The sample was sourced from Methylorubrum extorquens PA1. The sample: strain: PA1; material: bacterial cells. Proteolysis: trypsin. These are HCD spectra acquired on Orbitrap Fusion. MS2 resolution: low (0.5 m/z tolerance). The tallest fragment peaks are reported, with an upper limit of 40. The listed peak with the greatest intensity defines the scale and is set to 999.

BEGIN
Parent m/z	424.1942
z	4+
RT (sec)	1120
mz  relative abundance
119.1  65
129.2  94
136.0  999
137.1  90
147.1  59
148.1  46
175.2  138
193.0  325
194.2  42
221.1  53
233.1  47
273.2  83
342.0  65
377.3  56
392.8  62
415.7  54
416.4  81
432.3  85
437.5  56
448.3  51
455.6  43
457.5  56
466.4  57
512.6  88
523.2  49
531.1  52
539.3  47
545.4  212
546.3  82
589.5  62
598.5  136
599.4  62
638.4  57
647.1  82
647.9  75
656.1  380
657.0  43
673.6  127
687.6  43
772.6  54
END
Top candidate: YGYDGDNHVKPASDR (confidence 99%)
Mods: none | Chemical formula: C72H104N22O26 | Precursor error: -0.9 ppm | Backbone bonds with an ion: 11 of 14 | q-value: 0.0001
Labelled peaks: imm. Y (136.0), y12++ (656.1), a2 (193.0), y5 (545.4), y1 (175.2), y11++ (598.5), y6 (673.6), y9++ (512.6), y2-NH3 or y5++ (273.2), y5 iso1 (546.3), y12-H2O++ (647.1), b11+++ (416.4), y3 (377.3), y7 (772.6), b2 (221.1), y4 (448.3), y8++ (455.6)